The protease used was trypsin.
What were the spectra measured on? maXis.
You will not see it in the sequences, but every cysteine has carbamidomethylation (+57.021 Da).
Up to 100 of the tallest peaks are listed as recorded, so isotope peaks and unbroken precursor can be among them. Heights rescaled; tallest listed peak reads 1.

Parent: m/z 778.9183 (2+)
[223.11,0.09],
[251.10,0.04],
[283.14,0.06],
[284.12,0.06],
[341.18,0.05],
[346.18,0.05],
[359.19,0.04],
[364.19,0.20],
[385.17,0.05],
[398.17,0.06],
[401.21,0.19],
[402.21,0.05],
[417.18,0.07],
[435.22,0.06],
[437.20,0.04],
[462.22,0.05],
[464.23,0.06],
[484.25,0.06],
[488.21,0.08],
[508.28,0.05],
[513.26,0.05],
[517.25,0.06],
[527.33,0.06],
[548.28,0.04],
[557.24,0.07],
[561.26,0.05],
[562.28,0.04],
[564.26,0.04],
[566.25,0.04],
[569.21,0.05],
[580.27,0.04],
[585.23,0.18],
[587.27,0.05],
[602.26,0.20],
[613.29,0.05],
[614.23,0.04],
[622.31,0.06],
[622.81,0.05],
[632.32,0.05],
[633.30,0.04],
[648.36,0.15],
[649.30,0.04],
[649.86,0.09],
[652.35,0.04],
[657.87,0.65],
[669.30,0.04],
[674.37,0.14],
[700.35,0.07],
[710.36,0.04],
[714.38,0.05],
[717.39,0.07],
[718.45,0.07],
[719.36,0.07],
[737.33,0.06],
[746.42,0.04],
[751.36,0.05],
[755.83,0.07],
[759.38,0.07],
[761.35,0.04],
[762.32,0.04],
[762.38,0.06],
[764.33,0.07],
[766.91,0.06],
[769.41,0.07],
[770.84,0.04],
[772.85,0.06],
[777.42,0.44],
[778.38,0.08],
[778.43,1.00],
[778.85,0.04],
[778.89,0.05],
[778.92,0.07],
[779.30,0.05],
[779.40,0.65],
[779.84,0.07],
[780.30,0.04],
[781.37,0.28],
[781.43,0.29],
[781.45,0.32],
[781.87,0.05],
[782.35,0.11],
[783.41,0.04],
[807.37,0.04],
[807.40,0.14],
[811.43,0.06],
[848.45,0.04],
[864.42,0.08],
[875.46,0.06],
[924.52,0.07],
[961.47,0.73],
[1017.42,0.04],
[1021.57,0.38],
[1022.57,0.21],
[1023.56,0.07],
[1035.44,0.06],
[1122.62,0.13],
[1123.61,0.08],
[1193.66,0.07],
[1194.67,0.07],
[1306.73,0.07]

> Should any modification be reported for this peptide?
None.

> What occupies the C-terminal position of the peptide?
The residue is lysine (K).

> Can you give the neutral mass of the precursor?
Neutral mass = 2 × (m/z − 1.00728) = 1555.822 Da.

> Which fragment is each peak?
674.37 = y6; 811.43 = y7 +H; 924.52 = y8 +L; 1021.57 = y9 +P; 1122.62 = y10 +T; 1193.66 = y11 +A; 1306.73 = y12 +L; 251.10 = b2 +SY; 364.19 = b3 +L; 435.22 = b4 +A; 746.42 = b7 +TPL; 346.18 = b3-18; 223.11 = a2; 778.92 = parent^2; 1022.57 = y9 isotope; 1023.56 = y9 2nd isotope; 1123.61 = y10 isotope; 1194.67 = y11 isotope

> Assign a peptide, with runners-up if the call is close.
SYLATPLHAEVVEK
Match confidence: very strong
Other possibilities: -

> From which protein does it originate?
MA3 DOMAIN-CONTAINING TRANSLATION REGULATORY FACTOR 2 (MRF2, O80548), residues 229 to 242 (other genes whose proteins hold it: 2).

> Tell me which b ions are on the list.
b2, b3, b4 and b7.